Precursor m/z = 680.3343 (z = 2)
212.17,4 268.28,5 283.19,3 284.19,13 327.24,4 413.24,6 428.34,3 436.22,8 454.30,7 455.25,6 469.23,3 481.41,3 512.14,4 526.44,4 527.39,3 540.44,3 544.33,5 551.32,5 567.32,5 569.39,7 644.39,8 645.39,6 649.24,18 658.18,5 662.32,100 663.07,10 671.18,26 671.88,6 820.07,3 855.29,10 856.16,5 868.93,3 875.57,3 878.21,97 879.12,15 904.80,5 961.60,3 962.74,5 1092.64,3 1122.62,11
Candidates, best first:
1) TK[+8.0142]C[+57.0215]SFEMAELK[+8.0142] [very low, 35%]
Measured neutral mass: 1358.654 Da
Ions assigned: y2+ +LK[+8.0142] at 268.28; y8+ at 962.74; y9+ +C[+57.0215] at 1122.62; b9+ at 1092.64; prec-H2O++ at 671.18

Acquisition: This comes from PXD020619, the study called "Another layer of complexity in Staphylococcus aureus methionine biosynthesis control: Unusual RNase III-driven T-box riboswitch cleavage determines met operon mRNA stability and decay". The sample was prepared from Staphylococcus aureus subsp. aureus str. Newman. Recorded for this sample: strain: Newman; material: cells; medium: chemically defined medium without methionine; treatment: methionine addition after methionine deprivation; dose: 10 mM methionine. enzyme=trypsin. Fragment m/z values are accurate only to about 0.5.